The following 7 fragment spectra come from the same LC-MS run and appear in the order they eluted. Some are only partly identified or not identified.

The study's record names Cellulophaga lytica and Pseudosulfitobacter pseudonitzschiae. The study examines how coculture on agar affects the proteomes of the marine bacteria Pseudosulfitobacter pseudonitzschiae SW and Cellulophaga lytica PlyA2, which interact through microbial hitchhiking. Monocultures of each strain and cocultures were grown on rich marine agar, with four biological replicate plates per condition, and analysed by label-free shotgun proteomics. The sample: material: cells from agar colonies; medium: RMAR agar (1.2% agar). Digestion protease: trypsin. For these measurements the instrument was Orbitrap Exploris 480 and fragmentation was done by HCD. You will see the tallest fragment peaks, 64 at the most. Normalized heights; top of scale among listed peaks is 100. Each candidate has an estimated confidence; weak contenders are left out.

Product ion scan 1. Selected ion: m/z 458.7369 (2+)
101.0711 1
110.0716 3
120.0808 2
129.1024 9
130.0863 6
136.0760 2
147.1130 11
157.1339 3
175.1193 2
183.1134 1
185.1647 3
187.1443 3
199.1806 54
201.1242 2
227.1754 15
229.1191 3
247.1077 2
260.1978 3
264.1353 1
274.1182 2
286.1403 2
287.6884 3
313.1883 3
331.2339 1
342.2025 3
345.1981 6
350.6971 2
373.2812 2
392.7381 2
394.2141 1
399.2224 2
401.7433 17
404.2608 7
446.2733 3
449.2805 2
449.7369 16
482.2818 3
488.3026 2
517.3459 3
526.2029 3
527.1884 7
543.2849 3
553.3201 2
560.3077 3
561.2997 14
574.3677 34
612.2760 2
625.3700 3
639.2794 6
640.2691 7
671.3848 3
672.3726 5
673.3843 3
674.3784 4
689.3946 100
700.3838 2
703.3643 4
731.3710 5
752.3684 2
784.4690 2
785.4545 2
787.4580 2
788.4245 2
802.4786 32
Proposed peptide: QDLDNAIK (prob. 85%) or other (prob. 15%)
Calculated monoisotopic mass: 915.4662 Da; Protein match: Tyrosine--tRNA ligase (tyrS, F0RE61)
Fragment matches: 147.1130: y1; 260.1978: y2; 331.2339: y3; 560.3077: y5; 673.3843: y6; 788.4245: y7; 129.1024: y1-H2O; 130.0863: y1-NH3; 543.2849: y5-NH3; 639.2794: b6-H2O; 640.2691: b6-NH3; 752.3684: b7-H2O; 101.0711: a1; 449.7369: p-H2O^2

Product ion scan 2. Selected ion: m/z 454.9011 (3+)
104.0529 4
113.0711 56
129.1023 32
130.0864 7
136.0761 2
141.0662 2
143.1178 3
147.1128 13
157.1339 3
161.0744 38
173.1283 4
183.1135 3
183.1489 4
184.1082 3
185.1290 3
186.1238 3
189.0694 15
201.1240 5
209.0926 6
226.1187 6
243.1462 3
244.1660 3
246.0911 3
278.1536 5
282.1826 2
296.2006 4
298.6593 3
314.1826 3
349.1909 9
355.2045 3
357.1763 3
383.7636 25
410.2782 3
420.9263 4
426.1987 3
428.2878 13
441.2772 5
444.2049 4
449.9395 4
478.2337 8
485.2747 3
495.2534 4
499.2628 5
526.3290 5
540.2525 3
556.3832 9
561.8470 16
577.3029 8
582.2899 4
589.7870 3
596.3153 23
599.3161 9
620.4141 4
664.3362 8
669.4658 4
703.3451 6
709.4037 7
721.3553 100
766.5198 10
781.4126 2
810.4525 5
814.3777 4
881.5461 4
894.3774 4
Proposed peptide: IAVGKDANMMQGK (prob. 70%) or other (prob. 30%)
Fragment matches: 147.1128: y1; 894.3774: y8; 540.2525: y10^2; 589.7870: y11^2; 185.1290: b2; 129.1023: y1-H2O; 130.0864: y1-NH3; 186.1238: y2-H2O; 314.1826: y3-H2O; 157.1339: a2; 104.0529: Imm-M

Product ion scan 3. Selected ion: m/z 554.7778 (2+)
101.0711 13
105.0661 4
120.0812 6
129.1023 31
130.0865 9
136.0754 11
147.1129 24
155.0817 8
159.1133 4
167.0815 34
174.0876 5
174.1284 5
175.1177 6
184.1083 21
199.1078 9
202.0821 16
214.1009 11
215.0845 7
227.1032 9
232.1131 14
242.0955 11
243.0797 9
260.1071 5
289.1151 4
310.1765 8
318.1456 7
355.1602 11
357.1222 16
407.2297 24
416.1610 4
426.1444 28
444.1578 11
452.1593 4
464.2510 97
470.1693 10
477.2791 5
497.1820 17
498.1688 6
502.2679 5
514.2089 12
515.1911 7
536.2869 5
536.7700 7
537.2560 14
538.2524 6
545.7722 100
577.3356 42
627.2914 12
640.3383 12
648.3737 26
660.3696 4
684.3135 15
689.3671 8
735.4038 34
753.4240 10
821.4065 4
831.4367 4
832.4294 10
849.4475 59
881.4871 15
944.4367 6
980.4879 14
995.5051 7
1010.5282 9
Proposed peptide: QMNSAIGPYK (prob. 99%)
Calculated monoisotopic mass: 1107.5383 Da; Protein match: Glutamate dehydrogenase (Celly_1066, F0REU0)
Fragment matches: 147.1129: y1; 310.1765: y2; 407.2297: y3; 464.2510: y4; 577.3356: y5; 648.3737: y6; 735.4038: y7; 849.4475: y8; 980.4879: y9; 260.1071: b2; 129.1023: y1-H2O; 130.0865: y1-NH3; 831.4367: y8-H2O; 242.0955: b2-H2O; 243.0797: b2-NH3; 357.1222: b3-NH3; 444.1578: b4-NH3; 514.2089: b5-H2O; 515.1911: b5-NH3; 627.2914: b6-H2O; 684.3135: b7-H2O; 944.4367: b9-H2O; 101.0711: a1; 232.1131: a2; 545.7722: p-H2O^2; 155.0817: int GP; 174.0876: int NS-CO; 202.0821: int NS; 318.1456: int GPY; 136.0754: Imm-Y

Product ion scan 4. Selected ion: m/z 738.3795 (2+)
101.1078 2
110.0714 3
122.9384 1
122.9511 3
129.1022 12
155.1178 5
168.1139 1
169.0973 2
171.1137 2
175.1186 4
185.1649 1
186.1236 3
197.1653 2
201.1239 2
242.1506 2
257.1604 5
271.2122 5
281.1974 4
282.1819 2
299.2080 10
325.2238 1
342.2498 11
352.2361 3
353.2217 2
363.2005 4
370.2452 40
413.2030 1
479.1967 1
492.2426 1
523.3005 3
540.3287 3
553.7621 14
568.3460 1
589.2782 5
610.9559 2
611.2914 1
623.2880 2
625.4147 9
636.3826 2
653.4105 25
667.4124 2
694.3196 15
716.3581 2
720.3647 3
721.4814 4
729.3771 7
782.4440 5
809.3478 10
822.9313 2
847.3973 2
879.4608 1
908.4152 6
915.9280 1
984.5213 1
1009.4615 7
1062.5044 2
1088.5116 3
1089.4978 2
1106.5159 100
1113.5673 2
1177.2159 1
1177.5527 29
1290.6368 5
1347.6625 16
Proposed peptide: KGIAPTVDAMESTR (prob. 99%)
Calculated monoisotopic mass: 1474.7450 Da; Protein match: Gliding motility-associated protein GldL (Celly_0758, F0RCB3)
Fragment matches: 175.1186: y1; 363.2005: y3; 492.2426: y4; 623.2880: y5; 694.3196: y6; 809.3478: y7; 908.4152: y8; 1009.4615: y9; 1106.5159: y10; 553.7621: y10^2; 1177.5527: y11; 589.2782: y11^2; 1290.6368: y12; 1347.6625: y13; 186.1236: b2; 299.2080: b3; 370.2452: b4; 568.3460: b6; 667.4124: b7; 782.4440: b8; 984.5213: b10; 1113.5673: b11; 1088.5116: y10-H2O; 1089.4978: y10-NH3; 168.1139: b2-H2O; 169.0973: b2-NH3; 281.1974: b3-H2O; 282.1819: b3-NH3; 352.2361: b4-H2O; 353.2217: b4-NH3; 101.1078: a1; 271.2122: a3; 342.2498: a4; 729.3771: p-H2O^2; 171.1137: int GI; 201.1239: int TV; 242.1506: int GIA; 413.2030: int PTVD

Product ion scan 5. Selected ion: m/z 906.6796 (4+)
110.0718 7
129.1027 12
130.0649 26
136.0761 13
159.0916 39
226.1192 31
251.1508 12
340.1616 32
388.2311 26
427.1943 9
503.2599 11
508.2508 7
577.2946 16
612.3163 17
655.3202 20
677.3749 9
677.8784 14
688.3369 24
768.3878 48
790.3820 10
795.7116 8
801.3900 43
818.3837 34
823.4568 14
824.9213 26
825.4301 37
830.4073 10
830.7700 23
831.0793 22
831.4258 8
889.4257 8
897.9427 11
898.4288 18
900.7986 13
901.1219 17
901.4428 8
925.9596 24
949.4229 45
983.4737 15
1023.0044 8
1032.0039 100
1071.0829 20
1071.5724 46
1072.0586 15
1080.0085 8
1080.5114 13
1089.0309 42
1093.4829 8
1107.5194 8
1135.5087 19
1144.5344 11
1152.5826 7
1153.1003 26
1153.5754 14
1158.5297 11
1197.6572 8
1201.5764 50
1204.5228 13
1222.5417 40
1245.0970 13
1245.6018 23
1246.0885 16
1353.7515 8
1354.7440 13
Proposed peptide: HLEQFYMWSPQNPDSDIPTDRQNAIHN(deam)NVR (prob. 50%) or HLEQFYMWSPQNPDSDIPTDRQN(deam)AIHNNVR (prob. 35%) or HLEQFYMWSPQNPDSDIPTDRQ(deam)NAIHNNVR (prob. 10%)
Localization is not certain.
Protein match: TonB-dependent receptor plug (Celly_2491, F0RI27)
Fragment matches (top candidate): 388.2311: y3; 503.2599: y4; 768.3878: y13^2; 824.9213: y14^2; 925.9596: y16^2; 983.4737: y17^2; 1032.0039: y18^2; 688.3369: y18^3; 1089.0309: y19^2; 1201.5764: y21^2; 801.3900: y21^3; 1245.0970: y22^2; 830.4073: y22^3; 251.1508: b2; 508.2508: b4; 655.3202: b5; 818.3837: b6; 949.4229: b7; 1135.5087: b8; 1222.5417: b9; 1093.4829: b18^2; 1023.0044: y18-H2O^2; 1080.0085: y19-H2O^2; 1080.5114: y19-NH3^2; 1144.5344: y20-NH3^2; 1204.5228: b9-H2O; 226.1192: int PQ; 340.1616: int PQN; 427.1943: int SPQN; 110.0718: Imm-H; 136.0761: Imm-Y; 159.0916: Imm-W; 825.4301: y14^2 13C; 1245.6018: y22^2 13C

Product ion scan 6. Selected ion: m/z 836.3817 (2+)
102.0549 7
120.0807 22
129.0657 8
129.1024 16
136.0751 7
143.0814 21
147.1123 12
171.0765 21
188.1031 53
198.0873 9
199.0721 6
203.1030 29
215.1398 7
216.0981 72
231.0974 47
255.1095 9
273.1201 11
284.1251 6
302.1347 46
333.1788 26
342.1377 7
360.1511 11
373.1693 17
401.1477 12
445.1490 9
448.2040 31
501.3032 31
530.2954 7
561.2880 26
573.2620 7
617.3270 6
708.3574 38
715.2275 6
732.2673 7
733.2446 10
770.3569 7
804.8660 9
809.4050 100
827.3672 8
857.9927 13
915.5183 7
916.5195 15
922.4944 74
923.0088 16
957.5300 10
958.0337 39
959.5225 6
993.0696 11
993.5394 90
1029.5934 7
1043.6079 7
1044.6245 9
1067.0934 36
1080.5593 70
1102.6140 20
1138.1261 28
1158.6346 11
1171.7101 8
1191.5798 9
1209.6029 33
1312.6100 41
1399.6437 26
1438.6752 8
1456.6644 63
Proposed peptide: NTGSCESAITFLDGEK (prob. 90%)
Protein match: Citrate synthase (Celly_2176, F0RF22)
Fragment matches: 147.1123: y1; 333.1788: y3; 448.2040: y4; 561.2880: y5; 708.3574: y6; 809.4050: y7; 922.4944: y8; 1080.5593: y10; 1209.6029: y11; 1312.6100: y12; 1399.6437: y13; 1456.6644: y14; 216.0981: b2; 273.1201: b3; 360.1511: b4; 129.1024: y1-H2O; 770.3569: y15-H2O^2; 198.0873: b2-H2O; 199.0721: b2-NH3; 255.1095: b3-H2O; 342.1377: b4-H2O; 445.1490: b5-H2O; 732.2673: b8-H2O; 733.2446: b8-NH3; 188.1031: a2; 215.1398: int IT; 102.0549: Imm-E; 120.0807: Imm-F

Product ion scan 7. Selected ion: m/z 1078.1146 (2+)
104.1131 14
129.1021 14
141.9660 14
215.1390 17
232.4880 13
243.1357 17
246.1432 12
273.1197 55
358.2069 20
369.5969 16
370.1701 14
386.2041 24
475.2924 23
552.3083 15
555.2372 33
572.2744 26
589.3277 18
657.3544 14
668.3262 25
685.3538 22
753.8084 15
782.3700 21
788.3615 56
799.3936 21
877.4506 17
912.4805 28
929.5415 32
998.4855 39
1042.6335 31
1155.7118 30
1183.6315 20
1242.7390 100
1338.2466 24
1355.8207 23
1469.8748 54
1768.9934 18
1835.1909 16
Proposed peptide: TGNIGEINISLINLLNSAGLK isolated at M+1 (prob. 99%)
Calculated monoisotopic mass: 2153.2056 Da; Protein match: DUF3857 domain-containing protein (Celly_2268, F0RG97)
Fragment matches: 475.2924: y5; 589.3277: y6; 929.5415: y9; 1042.6335: y10; 1155.7118: y11; 1242.7390: y12; 1355.8207: y13; 1469.8748: y14; 1768.9934: y17; 273.1197: b3; 386.2041: b4; 572.2744: b6; 685.3538: b7; 799.3936: b8; 912.4805: b9; 129.1021: y1-H2O; 555.2372: b6-NH3; 668.3262: b7-NH3; 782.3700: b8-NH3; 358.2069: a4; 657.3544: a7; 215.1390: int EI-CO; 243.1357: int EI